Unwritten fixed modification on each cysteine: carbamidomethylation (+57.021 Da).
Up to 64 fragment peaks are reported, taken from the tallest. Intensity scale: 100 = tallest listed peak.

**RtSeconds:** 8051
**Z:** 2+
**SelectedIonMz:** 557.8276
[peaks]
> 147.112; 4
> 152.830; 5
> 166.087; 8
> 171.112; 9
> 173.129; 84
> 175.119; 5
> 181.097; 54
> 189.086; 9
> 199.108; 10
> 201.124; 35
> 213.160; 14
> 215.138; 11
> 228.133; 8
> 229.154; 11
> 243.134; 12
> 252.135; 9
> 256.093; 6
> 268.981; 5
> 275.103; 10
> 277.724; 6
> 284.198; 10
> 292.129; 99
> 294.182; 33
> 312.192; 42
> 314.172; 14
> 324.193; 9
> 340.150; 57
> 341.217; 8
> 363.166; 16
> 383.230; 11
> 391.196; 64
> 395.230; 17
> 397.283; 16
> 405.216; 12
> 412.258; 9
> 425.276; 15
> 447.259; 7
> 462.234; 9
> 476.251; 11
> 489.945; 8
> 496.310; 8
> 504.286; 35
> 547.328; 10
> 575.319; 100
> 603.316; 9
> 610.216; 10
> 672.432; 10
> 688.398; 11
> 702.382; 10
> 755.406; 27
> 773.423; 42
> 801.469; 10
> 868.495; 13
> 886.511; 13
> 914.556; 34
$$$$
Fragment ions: 229.154 -> y2 +IP; 292.129 -> b2 +YQ; 391.196 -> b3 +V; 504.286 -> b4 +L; 575.319 -> b5 +A; 773.423 -> b7 +PT; 886.511 -> b8 +L; 425.276 -> y4-H2O; 275.103 -> b2-NH3; 755.406 -> b7-H2O; 868.495 -> b8-H2O; 547.328 -> a5; 284.198 -> VLA internal; 294.182 -> PTL-H2O internal; 312.192 -> PTL internal; 341.217 -> QVL internal; 383.230 -> LAPT internal; 412.258 -> QVLA internal
Possible identities: {"YQVLAPTLIP": "very strong"}
Mods: none; Explained intensity: 49%; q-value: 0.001; Species: Bdellovibrio bacteriovorus; Order not shown by the fragments: Y1-Q2, P6-T7, I9-P10

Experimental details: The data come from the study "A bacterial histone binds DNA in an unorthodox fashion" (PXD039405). Experimental condition: organism: Bdellovibrio bacteriovorus; material: cells; extract: whole cell extract; method: Q Exactive, HCD, 120 min gradient. Cleaved with trypsin. Frag. method: HCD.